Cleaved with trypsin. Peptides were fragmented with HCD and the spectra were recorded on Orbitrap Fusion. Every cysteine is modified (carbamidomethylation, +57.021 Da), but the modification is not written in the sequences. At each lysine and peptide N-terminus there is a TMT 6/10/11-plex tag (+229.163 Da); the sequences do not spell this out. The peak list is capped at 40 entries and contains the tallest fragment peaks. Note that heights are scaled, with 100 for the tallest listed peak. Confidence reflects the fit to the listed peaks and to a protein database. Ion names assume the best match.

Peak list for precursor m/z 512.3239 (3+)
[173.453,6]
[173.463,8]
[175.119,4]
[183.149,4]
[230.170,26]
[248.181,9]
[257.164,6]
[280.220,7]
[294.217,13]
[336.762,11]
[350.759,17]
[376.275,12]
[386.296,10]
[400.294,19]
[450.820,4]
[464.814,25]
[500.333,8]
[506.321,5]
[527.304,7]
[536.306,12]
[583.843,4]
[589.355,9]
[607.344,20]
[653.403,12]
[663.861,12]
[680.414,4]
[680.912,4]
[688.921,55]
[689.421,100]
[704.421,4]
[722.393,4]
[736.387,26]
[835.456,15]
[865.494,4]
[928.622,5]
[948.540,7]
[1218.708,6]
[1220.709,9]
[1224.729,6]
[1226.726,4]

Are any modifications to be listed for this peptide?
No modification to report.

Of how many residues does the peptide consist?
The peptide has 7 residues.

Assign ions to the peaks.
376.275 [y1], 536.306 [y2], 607.344 [y3], 736.387 [y4], 835.456 [y5], 948.540 [y6], 294.217 [b1++], 350.759 [b2++], 400.294 [b3++], 928.622 [b4], 464.814 [b4++], 500.333 [b5++], 506.321 [precursor-H2O+++], 230.170 [intact tag]

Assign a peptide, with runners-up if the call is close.
KIVEACK
ID confidence: 99%
Also possible: none found

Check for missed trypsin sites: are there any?
The missed-cleavage count is 1, with no cut after K1.